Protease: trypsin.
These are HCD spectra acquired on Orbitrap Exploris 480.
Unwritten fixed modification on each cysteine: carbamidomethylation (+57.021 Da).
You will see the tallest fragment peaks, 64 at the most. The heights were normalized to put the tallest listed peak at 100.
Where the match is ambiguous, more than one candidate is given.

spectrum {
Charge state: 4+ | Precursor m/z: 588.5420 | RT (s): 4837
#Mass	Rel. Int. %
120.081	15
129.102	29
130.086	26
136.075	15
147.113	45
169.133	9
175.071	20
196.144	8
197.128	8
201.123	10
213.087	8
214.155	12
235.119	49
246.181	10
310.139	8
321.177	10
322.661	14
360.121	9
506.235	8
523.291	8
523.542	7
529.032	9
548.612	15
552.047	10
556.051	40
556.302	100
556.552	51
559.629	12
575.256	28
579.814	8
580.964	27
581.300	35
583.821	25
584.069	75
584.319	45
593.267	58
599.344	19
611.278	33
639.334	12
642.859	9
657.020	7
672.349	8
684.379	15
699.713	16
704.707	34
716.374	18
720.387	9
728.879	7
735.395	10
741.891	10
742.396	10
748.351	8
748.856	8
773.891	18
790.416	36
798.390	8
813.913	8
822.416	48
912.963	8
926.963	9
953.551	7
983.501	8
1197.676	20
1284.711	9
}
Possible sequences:
#1 PHTTSSPPDM[+15.9949]SPFFLRQYVK - 99%
PTMs: oxidation on M10 | Calculated monoisotopic mass: 2350.1416 Da | Precursor error: -1.2 ppm | Share of listed intensity explained: 47% | Bond coverage: 10 of 19
Fragment ions: 120.08 F immonium | 129.10 y1-H2O | 130.09 y1-NH3 | 136.08 Y immonium | 147.11 y1 | 235.12 b2 | 246.18 y2 | 310.14 internal PPD | 360.12 internal PDM[+15.9949] | 506.24 b5-H2O | 548.61 y13+++ | 580.96 y14+++ | 581.30 y14+++ M+1 | 593.27 b6-H2O | 599.34 y9++ | 611.28 b6 | 642.86 y10++ | 684.38 y11-CH4SO++ | 716.37 y11++ | 741.89 y12-CH4SO++ | 742.40 y12-CH4SO++ M+1 | 773.89 y12++ | 790.42 y13-CH4SO++ | 822.42 y13++ | 953.55 y7 | 1197.68 y9 | 1284.71 y10